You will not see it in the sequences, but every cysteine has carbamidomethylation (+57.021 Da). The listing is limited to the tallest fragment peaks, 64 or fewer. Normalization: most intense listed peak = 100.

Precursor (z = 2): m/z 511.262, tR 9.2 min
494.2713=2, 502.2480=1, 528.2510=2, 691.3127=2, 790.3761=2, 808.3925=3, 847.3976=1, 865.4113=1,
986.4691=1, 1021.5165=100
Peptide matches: {"GRANEYVGR": 0.90}
Mods: none
Formula: C42H68N16O14
Calculated monoisotopic mass: 1020.5101 Da
Bond coverage: 5 of 8
Precursor neutral mass: 1020.509 Da
Assigned peaks:
494.2713=2 [y4+], 502.2480=1 [?], 528.2510=2 [b5+], 691.3127=2 [b6+], 790.3761=2 [b7+], 808.3925=3 [y7+], 847.3976=1 [b8+], 865.4113=1 [?],
986.4691=1 [?], 1021.5165=100 [precursor+]

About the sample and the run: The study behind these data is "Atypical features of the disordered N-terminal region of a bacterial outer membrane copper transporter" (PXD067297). The origin of the sample is Caulobacter vibrioides NA1000. Experimental condition: strain: NA1000; medium: PYE. Peptides were produced with trypsin as the protease. Instrument of acquisition: timsTOF Pro.